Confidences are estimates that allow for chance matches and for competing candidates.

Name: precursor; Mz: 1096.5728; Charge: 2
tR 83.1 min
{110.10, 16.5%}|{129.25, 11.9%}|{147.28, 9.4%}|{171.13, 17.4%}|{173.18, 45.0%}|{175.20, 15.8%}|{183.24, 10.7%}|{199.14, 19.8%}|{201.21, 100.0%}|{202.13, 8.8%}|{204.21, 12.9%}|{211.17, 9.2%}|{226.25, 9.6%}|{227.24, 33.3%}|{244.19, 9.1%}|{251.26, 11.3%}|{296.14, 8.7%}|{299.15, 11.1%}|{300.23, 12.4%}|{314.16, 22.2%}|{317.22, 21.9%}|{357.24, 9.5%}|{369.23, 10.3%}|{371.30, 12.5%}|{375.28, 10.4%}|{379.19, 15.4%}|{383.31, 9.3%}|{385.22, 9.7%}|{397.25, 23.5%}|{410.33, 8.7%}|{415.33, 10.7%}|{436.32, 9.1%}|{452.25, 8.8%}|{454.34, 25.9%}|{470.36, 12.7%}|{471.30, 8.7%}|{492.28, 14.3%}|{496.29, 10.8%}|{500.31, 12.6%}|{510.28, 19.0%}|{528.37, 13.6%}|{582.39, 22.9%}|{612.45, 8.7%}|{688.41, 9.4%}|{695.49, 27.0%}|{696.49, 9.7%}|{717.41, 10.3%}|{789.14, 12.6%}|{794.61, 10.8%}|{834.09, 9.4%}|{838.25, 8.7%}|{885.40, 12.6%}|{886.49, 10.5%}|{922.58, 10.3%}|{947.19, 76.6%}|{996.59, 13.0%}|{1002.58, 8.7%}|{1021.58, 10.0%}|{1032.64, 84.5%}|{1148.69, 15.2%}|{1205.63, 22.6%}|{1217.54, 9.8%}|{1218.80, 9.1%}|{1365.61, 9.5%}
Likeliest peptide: TVVPESTLC(cam)GPEQVLQHLGK
Chance of being right: 99%
Next best: none close
PTMs: carbamidomethylation on C9
Chemical formula: C95H158N26O31S
Monoisotopic mass: 2191.1307 Da
Bonds covered: 15 of 19
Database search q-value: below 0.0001
Order not shown by the fragments: T1-V2, S6-L8, P11-E12
Assigned peaks: [(110.10, "imm. H"), (147.28, "y1"), (173.18, "a2"), (183.24, "b2-H2O"), (201.21, "b2"), (204.21, "y2"), (300.23, "b3"), (317.22, "y3"), (369.23, "a4"), (379.19, "b4-H2O"), (397.25, "b4"), (436.32, "y4-H2O"), (454.34, "y4"), (582.39, "y5"), (695.49, "y6"), (794.61, "y7"), (834.09, "y15 2+"), (922.58, "y8"), (947.19, "y17 2+"), (996.59, "y18 2+"), (1148.69, "y10"), (1205.63, "y11"), (1365.61, "y12")]

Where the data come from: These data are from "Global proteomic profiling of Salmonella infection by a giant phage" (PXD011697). Recorded for this sample: organism: Salmonella enterica serovar Typhimurium; material: cells; medium: M9CA medium with glucose. Peptides were generated by digestion with trypsin. Measurements were performed with Orbitrap Fusion Lumos as the instrument. Expect fragment mass errors of up to 0.5 m/z.